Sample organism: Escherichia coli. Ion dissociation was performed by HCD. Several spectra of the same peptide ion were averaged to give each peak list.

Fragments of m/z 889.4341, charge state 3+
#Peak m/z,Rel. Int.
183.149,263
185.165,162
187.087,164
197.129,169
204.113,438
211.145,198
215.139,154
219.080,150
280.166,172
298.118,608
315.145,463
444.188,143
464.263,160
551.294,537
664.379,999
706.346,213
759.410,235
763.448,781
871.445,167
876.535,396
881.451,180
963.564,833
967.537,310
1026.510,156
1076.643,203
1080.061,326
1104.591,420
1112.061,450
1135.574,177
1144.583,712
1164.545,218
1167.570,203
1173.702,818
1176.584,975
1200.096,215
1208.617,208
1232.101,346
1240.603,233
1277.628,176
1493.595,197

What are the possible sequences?
WQEGNEEREM(ox)TSPLSLVISAFAR, 99%

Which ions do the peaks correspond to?
y4	464.263
y5	551.294
y6	664.379
y7	763.448
y8	876.535
y9	963.564
y10	1076.643
y11	1173.702
y20++	1112.061
y21++	1176.584
y22++	1240.603
b2	315.145
b3	444.188
b12	1493.595
y20-CH4SO++	1080.061
y21-CH4SO++	1144.583
y21-H2O++	1167.570
y22-CH4SO++	1208.617
y22-NH3++	1232.101
b2-NH3	298.118
int. PL-CO	183.149
int. PL	211.145

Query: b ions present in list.
b2, b3 and b12.

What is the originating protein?
Phosphoribosylformylglycinamidine synthase (purL, P15254), residues 785 to 807.